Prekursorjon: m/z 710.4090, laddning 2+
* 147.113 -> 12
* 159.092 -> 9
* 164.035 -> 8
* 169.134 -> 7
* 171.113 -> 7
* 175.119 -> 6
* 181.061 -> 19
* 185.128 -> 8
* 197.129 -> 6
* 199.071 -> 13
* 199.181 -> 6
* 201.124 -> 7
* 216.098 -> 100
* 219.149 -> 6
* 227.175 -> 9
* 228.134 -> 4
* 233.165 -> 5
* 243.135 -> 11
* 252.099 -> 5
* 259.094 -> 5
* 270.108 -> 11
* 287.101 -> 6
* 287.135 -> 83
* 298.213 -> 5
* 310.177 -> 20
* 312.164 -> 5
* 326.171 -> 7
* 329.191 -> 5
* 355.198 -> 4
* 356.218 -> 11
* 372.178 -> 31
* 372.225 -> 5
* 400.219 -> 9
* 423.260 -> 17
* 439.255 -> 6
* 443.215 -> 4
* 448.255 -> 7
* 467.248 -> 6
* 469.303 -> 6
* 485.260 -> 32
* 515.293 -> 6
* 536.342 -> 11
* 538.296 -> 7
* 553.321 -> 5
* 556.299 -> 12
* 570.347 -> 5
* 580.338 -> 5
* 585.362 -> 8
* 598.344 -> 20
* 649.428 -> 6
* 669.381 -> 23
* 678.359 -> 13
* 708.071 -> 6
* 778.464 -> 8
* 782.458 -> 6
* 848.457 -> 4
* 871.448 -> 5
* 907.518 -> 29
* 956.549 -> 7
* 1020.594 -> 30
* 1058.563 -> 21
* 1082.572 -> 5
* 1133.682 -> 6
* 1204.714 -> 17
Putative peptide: SQALIEELLLYK
Estimated probability: 99%
Molecular formula: C66H110N14O20 | Calculated mass: 1418.8021 Da | Intensity explained: 63% | Bond coverage: 10 of 11 | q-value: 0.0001 | Protein's organism: Homo sapiens | Precursor neutral mass: 1418.803 Da
Marked peaks: 147.113 y1 | 185.128 int AL | 199.071 b2-NH3 | 199.181 int LI-CO | 216.098 b2 | 227.175 int LI | 243.135 int IE | 259.094 int EE | 270.108 b3-NH3 | 287.135 b3 | 298.213 int ALI | 310.177 y2 | 356.218 int LIE | 372.178 int IEE | 372.225 a4 | 400.219 b4 | 423.260 y3 | 469.303 int ELLL | 485.260 int LIEE | 536.342 y4 | 649.428 y5 | 778.464 y6 | 907.518 y7 | 1020.594 y8 | 1133.682 y9 | 1204.714 y10

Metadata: This sample is of Homo sapiens origin. Sample conditions: material: cells; extract: streptavidin pull-down of biotinylated proteins. The protease used was trypsin. Recorded on Q Exactive HF. Processing: isotope clusters collapsed and converted to charge 1; other peaks left as measured.